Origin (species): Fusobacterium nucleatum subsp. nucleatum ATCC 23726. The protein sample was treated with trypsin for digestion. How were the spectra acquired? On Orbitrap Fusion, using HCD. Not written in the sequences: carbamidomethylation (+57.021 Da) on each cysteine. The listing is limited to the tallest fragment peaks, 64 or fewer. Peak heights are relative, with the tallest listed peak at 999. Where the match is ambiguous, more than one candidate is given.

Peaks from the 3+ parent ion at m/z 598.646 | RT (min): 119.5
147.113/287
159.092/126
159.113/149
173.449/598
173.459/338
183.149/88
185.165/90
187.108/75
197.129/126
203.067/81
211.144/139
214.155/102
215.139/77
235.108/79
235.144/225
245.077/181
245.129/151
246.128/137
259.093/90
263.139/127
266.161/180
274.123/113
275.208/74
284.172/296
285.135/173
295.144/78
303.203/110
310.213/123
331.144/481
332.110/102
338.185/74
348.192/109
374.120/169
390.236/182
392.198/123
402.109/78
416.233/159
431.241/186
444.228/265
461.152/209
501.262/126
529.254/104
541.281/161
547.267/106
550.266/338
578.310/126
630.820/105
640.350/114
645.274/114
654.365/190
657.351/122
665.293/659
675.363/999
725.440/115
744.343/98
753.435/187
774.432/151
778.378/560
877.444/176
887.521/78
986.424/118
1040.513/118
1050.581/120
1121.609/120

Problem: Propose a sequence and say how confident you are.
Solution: VSDEEIAYLVPFFHK
Estimated confidence: good
Next best: none in contention

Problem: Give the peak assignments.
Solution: [(675.363, "y5"), (284.172, "y2"), (147.113, "y1"), (461.152, "int. SDEE"), (431.241, "y3"), (266.161, "y2-H2O"), (374.120, "int. DEE"), (774.432, "y6"), (159.113, "a2"), (578.310, "y4"), (392.198, "int. PFF"), (310.213, "int. LVP"), (1050.581, "y8"), (1121.609, "y9"), (348.192, "int. IAY"), (529.254, "int. PFFH"), (332.110, "int. SDE"), (744.343, "b7"), (887.521, "y7"), (187.108, "b2"), (338.185, "y5^2")]

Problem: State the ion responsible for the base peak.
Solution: The signal at m/z 675.363 corresponds to y5, namely the last 5 residues (PFFHK), charge 1+.

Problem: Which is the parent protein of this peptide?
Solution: PRD domain protein (HMPREF0397_0764, D5RC29), residues 370 to 384.